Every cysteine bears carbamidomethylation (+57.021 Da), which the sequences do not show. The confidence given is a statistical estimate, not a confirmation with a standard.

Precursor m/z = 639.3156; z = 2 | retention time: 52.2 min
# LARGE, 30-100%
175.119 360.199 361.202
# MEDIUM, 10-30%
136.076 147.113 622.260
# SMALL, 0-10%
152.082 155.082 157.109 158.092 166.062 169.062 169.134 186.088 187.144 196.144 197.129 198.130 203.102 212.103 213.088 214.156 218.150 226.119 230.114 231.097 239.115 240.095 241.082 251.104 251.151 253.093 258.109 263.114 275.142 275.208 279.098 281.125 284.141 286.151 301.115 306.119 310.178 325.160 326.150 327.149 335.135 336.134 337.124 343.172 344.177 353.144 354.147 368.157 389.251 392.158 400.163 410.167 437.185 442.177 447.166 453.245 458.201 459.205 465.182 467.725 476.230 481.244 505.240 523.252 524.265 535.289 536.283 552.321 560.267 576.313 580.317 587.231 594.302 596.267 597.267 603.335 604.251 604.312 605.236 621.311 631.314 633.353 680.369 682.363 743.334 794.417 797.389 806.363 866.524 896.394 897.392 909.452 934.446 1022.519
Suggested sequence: TEIHDFPQYK 0.90
Chemical formula: C59H84N14O18
Calculated mass: 1276.6088 Da
Bonds covered: 7 of 9
From protein: Beta-hexosaminidase (A0A8R2AJL6)
Protein's organism: Bombyx mori
Measured neutral mass: 1276.617 Da
Stretches of unproven order: T1-E2, P7-Q8
Annotation: 136.076 (immonium Y), 147.113 (y1), 203.102 (a2), 213.088 (b2-H2O), 231.097 (b2), 310.178 (y2), 344.177 (b3), 453.245 (a4), 459.205 (y7-NH3 2+), 467.725 (y7 2+), 481.244 (b4), 524.265 (y8 2+), 535.289 (y4), 596.267 (b5), 682.363 (y5), 743.334 (b6), 797.389 (y6), 934.446 (y7)

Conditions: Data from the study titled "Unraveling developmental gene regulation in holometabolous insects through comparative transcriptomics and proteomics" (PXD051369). Species of origin: Bombyx mori. Developmental time course of the silkworm Bombyx mori covering egg, larval, pupal and adult stages, profiled by paired proteomics and 3' RNA-seq from the same whole-animal samples. Five pooled replicates per timepoint were measured by label-free single-shot proteomics to characterise stage-specific protein dynamics and compare them with transcripts and with Drosophila melanogaster. Recorded for this sample: material: whole animal; time: egg, freshly laid (white); stage: egg. Proteolysis: trypsin. Peptides were fragmented with HCD and the spectra were recorded on Orbitrap Exploris 480.